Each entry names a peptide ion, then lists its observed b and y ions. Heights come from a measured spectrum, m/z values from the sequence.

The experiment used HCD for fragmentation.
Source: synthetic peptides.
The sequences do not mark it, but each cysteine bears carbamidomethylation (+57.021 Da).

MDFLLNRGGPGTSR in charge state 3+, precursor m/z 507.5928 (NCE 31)
mass=175.119;height=3 = y1
mass=247.075;height=25 = b2
mass=259.140;height=2 = y5++
mass=394.143;height=11 = b3
mass=394.212;height=2 = y8++
mass=420.220;height=1 = y4
mass=451.234;height=20 = y9++
mass=507.227;height=1 = b4
mass=507.776;height=82 = y10++
mass=517.273;height=3 = y5
mass=564.318;height=54 = y11++
mass=574.294;height=1 = y6
mass=631.316;height=7 = y7
mass=637.852;height=100 = y12++
mass=695.365;height=92 = y13++
mass=901.460;height=2 = y9

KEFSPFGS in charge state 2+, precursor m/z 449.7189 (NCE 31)
mass=106.050;height=100 = y1
mass=163.071;height=100 = y2
mass=246.626;height=6 = b4++
mass=258.145;height=16 = b2
mass=295.153;height=8 = b5++
mass=310.140;height=6 = y3
mass=405.213;height=22 = b3
mass=407.193;height=22 = y4
mass=492.245;height=95 = b4
mass=494.225;height=8 = y5
mass=589.298;height=49 = b5
mass=736.366;height=28 = b6
mass=793.388;height=9 = b7

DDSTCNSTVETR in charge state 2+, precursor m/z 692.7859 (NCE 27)
mass=175.119;height=11 = y1
mass=231.061;height=40 = b2
mass=276.167;height=45 = y2
mass=318.093;height=18 = b3
mass=405.209;height=71 = y3
mass=419.141;height=9 = b4
mass=483.719;height=25 = y8++
mass=504.278;height=33 = y4
mass=534.243;height=27 = y9++
mass=577.759;height=19 = y10++
mass=579.172;height=7 = b5
mass=605.325;height=46 = y5
mass=635.272;height=2 = y11++
mass=692.357;height=69 = y6
mass=780.246;height=8 = b7
mass=806.400;height=89 = y7
mass=881.294;height=2 = b8
mass=966.431;height=100 = y8
mass=980.363;height=3 = b9
mass=1067.479;height=32 = y9
mass=1109.405;height=2 = b10
mass=1154.511;height=15 = y10

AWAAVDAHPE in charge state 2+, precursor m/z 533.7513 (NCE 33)
mass=148.060;height=4 = y1
mass=245.113;height=24 = y2
mass=258.124;height=100 = b2
mass=329.161;height=31 = b3
mass=382.172;height=15 = y3
mass=400.198;height=7 = b4
mass=453.209;height=15 = y4
mass=568.236;height=14 = y5
mass=667.305;height=17 = y6
mass=738.342;height=27 = y7
mass=809.379;height=61 = y8

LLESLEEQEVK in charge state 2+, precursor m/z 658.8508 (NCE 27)
mass=147.113;height=12 = y1
mass=227.175;height=93 = b2
mass=246.181;height=9 = y2
mass=356.218;height=17 = b3
mass=375.224;height=6 = y3
mass=437.729;height=2 = y7++
mass=443.250;height=9 = b4
mass=503.282;height=11 = y4
mass=545.767;height=4 = y9++
mass=556.334;height=3 = b5
mass=602.309;height=6 = y10++
mass=632.325;height=22 = y5
mass=685.377;height=2 = b6
mass=761.368;height=44 = y6
mass=874.452;height=21 = y7
mass=961.484;height=61 = y8
mass=1071.520;height=2 = b9
mass=1090.526;height=100 = y9
mass=1203.610;height=9 = y10

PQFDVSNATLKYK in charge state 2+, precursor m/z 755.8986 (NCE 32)
mass=147.113;height=8 = y1
mass=226.119;height=100 = b2
mass=310.176;height=28 = y2
mass=373.187;height=17 = b3
mass=438.271;height=18 = y3
mass=488.214;height=28 = b4
mass=551.355;height=10 = y4
mass=587.282;height=11 = b5
mass=643.343;height=4 = y11++
mass=652.403;height=8 = y5
mass=674.314;height=3 = b6
mass=682.846;height=3 = b12++
mass=707.372;height=7 = y12++
mass=723.440;height=6 = y6
mass=837.483;height=8 = y7
mass=859.394;height=4 = b8
mass=924.515;height=31 = y8
mass=1023.583;height=20 = y9
mass=1138.610;height=28 = y10
mass=1285.679;height=71 = y11
mass=1413.737;height=4 = y12

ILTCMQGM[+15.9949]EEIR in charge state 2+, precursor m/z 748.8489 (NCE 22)
mass=175.119;height=11 = y1
mass=227.175;height=21 = b2
mass=288.203;height=8 = y2
mass=328.223;height=10 = b3
mass=417.246;height=4 = y3
mass=488.254;height=4 = b4
mass=546.288;height=6 = y4
mass=585.241;height=17 = y9++
mass=619.294;height=6 = b5
mass=635.765;height=100 = y10++
mass=692.307;height=16 = y11++
mass=693.324;height=4 = y5
mass=747.353;height=10 = b6
mass=750.345;height=36 = y6
mass=878.404;height=26 = y7
mass=951.410;height=2 = b8
mass=1009.444;height=22 = y8
mass=1080.452;height=2 = b9
mass=1169.475;height=19 = y9
mass=1209.495;height=4 = b10
mass=1270.522;height=30 = y10
mass=1322.579;height=4 = b11
mass=1383.607;height=1 = y11

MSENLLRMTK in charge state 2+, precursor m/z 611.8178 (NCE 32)
mass=147.113;height=68 = y1
mass=219.080;height=40 = b2
mass=248.160;height=22 = y2
mass=348.122;height=12 = b3
mass=379.201;height=15 = y3
mass=422.721;height=16 = b7++
mass=438.260;height=14 = y7++
mass=462.165;height=16 = b4
mass=502.781;height=37 = y8++
mass=535.302;height=30 = y4
mass=546.298;height=100 = y9++
mass=648.386;height=85 = y5
mass=761.470;height=45 = y6
mass=844.435;height=23 = b7
mass=875.513;height=67 = y7
mass=975.475;height=17 = b8
mass=1004.556;height=52 = y8
mass=1076.523;height=27 = b9
mass=1091.588;height=71 = y9

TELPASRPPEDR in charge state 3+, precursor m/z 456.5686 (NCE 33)
mass=175.119;height=16 = y1
mass=231.098;height=43 = b2
mass=290.146;height=13 = y2
mass=344.182;height=2 = b3
mass=428.717;height=3 = y7++
mass=464.236;height=12 = y8++
mass=512.762;height=100 = y9++
mass=569.304;height=33 = y10++
mass=613.294;height=9 = y5
mass=633.826;height=4 = y11++